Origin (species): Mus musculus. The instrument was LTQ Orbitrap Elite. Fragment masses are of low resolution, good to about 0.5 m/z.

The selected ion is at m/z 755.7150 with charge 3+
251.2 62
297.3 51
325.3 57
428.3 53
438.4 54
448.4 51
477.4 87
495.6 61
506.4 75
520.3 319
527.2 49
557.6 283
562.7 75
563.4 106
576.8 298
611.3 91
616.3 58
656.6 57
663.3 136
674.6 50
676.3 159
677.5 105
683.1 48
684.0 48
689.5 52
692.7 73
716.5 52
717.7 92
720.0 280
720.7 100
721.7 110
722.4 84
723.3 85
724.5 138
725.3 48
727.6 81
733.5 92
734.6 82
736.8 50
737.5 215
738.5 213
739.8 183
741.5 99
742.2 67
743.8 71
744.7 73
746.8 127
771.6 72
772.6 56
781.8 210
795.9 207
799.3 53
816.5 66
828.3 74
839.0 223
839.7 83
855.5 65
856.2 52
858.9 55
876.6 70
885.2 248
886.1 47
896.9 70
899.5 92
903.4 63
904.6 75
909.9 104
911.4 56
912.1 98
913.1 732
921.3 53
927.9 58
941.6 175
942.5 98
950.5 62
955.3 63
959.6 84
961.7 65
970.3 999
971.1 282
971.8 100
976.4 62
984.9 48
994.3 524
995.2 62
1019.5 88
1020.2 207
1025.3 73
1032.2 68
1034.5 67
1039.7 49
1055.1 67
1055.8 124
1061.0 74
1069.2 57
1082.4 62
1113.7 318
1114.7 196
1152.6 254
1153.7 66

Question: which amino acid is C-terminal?
Lysine, written K.

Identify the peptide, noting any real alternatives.
VVC[Carbamidomethyl]NHEHYIPLNLPMPFGK - 0.99

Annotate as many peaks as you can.
448.4 (y4); 676.3 (y6); 903.4 (y8); 1113.7 (y10); 557.6 (y10++); 520.3 (b8++); 1152.6 (b9); 576.8 (b9++); 795.9 (b13++); 909.9 (b15++); 722.4 (b6-NH3); 1114.7 (y10 isotope); 1153.7 (b9 isotope)